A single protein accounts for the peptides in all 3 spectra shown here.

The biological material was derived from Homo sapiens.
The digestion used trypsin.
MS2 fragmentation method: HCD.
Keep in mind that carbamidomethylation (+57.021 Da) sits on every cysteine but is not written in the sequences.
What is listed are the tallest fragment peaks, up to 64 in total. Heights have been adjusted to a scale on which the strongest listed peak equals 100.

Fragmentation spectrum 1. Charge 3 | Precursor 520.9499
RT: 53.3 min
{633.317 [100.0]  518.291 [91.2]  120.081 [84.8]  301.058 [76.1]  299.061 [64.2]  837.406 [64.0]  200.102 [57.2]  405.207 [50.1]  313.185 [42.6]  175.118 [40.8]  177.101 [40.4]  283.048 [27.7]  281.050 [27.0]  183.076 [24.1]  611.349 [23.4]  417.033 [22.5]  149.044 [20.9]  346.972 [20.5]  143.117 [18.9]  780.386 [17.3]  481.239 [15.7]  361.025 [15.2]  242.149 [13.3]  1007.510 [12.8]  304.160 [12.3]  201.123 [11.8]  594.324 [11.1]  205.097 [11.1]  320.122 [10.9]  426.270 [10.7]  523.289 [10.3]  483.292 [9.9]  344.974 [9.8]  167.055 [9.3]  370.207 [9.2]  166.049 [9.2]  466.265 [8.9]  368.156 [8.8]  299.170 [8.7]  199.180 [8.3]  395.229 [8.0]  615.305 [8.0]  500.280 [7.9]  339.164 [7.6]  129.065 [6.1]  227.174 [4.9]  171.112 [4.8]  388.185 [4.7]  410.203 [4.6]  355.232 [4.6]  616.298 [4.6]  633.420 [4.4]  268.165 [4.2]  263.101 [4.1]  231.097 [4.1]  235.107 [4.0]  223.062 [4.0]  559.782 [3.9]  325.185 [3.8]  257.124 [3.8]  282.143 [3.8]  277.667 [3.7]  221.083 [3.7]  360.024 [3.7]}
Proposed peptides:
1. AQLLQGLGFN[+0.9840]LTER | 99%
Fragment matches:
imm. F 120.081
int(GL-CO) 143.117
int(GL) 171.112
y(1) 175.118
int(GF-CO) 177.101
b(2)-NH3 183.076
int(LL-CO) 199.180
b(2) 200.102
int(GF) 205.097
int(LL) 227.174
int(TE) 231.097
int(FN[+0.9840]-CO) 235.107
int(QL) 242.149
int(FN[+0.9840]) 263.101
int(LQG) 299.170
y(2) 304.160
b(3) 313.185
int(GFN[+0.9840]) 320.122
int(QLL) 355.232
y(3)-NH3 388.185
y(3) 405.207
y(7)-H2O 2+ 410.203
b(4) 426.270
int(QLLQ) 483.292
y(4)-H2O 500.280
y(4) 518.291
b(6)-NH3 594.324
b(6) 611.349
y(5)-H2O 615.305
y(5) 633.317
y(6) 780.386
y(7) 837.406
y(9) 1007.510

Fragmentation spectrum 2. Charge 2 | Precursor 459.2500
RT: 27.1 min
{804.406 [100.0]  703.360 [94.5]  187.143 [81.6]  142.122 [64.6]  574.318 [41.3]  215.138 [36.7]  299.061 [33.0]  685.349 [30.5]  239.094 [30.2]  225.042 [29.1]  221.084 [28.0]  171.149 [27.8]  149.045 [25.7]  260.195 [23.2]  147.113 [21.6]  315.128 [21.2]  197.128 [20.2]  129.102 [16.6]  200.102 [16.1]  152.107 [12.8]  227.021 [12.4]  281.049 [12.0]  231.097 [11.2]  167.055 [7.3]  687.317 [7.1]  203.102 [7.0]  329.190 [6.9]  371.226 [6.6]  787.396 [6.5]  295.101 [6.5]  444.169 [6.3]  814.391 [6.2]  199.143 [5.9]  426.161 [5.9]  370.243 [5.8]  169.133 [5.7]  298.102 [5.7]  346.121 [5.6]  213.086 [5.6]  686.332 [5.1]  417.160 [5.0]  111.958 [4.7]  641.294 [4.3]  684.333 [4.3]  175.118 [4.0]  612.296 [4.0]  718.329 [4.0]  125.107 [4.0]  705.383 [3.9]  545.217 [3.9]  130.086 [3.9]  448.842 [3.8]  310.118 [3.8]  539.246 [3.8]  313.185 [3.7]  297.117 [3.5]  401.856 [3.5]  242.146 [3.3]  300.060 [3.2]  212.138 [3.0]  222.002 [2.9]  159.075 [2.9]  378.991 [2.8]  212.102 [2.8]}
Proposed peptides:
1. ITQ[+0.9840]DAQLK | 99%
Fragment matches:
y(1)-H2O 129.102
y(1)-NH3 130.086
y(1) 147.113
a(2) 187.143
b(2)-H2O 197.128
int(AQ) 200.102
int(TQ[+0.9840]-CO) 203.102
int(TQ[+0.9840]-H2O) 213.086
b(2) 215.138
int(TQ[+0.9840]) 231.097
y(2) 260.195
int(AQL) 313.185
int(DAQ) 315.128
int(TQ[+0.9840]D) 346.121
y(3)-H2O 370.243
y(3)-NH3 371.226
int(TQ[+0.9840]DA) 417.160
int(Q[+0.9840]DAQ) 444.169
y(5) 574.318
y(6)-H2O 685.349
y(6)-NH3 686.332
y(6) 703.360
y(7) 804.406

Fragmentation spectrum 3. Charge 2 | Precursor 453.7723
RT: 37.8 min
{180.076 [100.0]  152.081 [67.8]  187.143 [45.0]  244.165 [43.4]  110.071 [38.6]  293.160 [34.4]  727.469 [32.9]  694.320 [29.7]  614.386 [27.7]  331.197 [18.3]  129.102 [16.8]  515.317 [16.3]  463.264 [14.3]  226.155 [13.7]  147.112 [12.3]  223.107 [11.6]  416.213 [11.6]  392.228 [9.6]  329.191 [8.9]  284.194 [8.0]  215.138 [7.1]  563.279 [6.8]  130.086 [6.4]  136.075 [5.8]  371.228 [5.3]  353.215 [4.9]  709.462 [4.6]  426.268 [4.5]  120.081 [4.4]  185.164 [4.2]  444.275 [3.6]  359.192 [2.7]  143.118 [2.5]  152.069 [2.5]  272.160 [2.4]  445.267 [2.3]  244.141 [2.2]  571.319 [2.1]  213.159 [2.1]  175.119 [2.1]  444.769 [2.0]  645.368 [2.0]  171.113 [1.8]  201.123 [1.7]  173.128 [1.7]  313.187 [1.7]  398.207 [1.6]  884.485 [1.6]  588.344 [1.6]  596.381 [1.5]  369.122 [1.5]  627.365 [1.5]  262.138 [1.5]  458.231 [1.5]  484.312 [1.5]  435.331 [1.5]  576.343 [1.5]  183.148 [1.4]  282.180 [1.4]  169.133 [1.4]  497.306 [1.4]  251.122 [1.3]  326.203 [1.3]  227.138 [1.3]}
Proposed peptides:
1. [+42.0106]-HLVALSPK | 99%
Fragment matches:
imm. H 110.071
y(1)-H2O 129.102
y(1)-NH3 130.086
int(VA-CO) 143.118
y(1) 147.112
a(1) 152.081
int(VA) 171.113
int(LS-CO) 173.128
b(1) 180.076
int(LV-CO) 185.164
int(LS) 201.123
int(LV) 213.159
y(2)-H2O 226.155
y(2)-NH3 227.138
y(2) 244.165
int(ALS) 272.160
int(LVA) 284.194
b(2) 293.160
y(3)-H2O 313.187
y(3) 331.197
int(VALS) 371.228
b(3) 392.228
y(4)-H2O 426.268
y(4) 444.275
p-H2O 2+ 444.769
p-H2O 2+ isotope 445.267
b(4) 463.264
y(5)-H2O 497.306
y(5) 515.317
b(5) 576.343
y(6) 614.386
b(6)-H2O 645.368
y(7)-H2O 709.462
y(7) 727.469

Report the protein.
Corticosteroid-binding globulin (SERPINA6, P08185).

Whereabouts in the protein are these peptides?
HLVALSPK (53-60), AQLLQGLGFNLTER (87-100), ITQDAQLK (334-341).

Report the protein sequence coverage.
The protein has 405 residues and they cover 30 of them (7%).